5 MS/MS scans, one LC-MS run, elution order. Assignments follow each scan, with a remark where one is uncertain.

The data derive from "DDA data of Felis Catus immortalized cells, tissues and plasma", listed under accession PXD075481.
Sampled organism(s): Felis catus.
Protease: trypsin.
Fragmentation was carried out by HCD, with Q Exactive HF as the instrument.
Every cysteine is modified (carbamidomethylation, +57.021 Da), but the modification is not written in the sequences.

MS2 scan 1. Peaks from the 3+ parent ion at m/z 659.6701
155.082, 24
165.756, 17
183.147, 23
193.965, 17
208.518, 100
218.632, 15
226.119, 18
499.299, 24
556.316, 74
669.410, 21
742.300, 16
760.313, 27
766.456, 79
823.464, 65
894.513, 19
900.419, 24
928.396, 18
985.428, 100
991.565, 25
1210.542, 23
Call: no reliable match
Several fragments fit a peptide of similar m/z: SGDRGETGPAGPAGPIGPVGAR (3+, m/z 659.34): y5 499.299, y6 556.316, y8 766.456, y10 894.513, b11 985.428, y11 991.565, b14 1210.542

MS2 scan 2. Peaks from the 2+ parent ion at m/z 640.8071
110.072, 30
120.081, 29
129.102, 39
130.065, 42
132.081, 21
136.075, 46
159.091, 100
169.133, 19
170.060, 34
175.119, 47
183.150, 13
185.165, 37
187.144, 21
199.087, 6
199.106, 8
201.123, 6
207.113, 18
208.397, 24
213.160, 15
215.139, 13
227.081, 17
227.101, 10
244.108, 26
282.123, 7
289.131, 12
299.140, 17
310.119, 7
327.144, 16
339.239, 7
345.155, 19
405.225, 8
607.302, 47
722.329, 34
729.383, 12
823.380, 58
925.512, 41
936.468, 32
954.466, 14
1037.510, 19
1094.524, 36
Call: unassigned

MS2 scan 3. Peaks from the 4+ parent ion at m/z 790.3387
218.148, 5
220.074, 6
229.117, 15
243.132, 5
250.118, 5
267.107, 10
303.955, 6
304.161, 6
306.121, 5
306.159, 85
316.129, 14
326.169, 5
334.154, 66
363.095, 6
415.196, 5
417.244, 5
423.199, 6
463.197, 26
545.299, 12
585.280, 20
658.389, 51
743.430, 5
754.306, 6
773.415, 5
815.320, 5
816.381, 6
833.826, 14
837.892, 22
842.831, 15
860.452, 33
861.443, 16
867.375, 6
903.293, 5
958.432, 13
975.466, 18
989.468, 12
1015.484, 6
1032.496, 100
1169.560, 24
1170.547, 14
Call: unassigned

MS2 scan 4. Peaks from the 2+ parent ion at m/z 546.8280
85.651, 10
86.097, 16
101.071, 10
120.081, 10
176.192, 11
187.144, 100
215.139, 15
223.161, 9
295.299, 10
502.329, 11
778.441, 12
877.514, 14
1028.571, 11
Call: SKVEFKLNK, probability 85% or TIVFELLTR at M+1, probability 10%
Another sequence also explains some of the peaks.
Fragment ions (first sequence):
ion	m/z
y4	502.329
y6 +EF	778.441
y7 +V	877.514
immonium L/I	86.097
immonium F	120.081

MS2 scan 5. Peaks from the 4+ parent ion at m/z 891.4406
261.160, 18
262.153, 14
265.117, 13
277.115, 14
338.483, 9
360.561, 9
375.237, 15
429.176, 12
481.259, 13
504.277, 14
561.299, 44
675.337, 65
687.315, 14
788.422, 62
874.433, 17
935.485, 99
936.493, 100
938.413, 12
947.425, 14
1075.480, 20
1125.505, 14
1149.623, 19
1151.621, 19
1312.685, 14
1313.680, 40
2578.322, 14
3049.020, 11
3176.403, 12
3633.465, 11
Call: unknown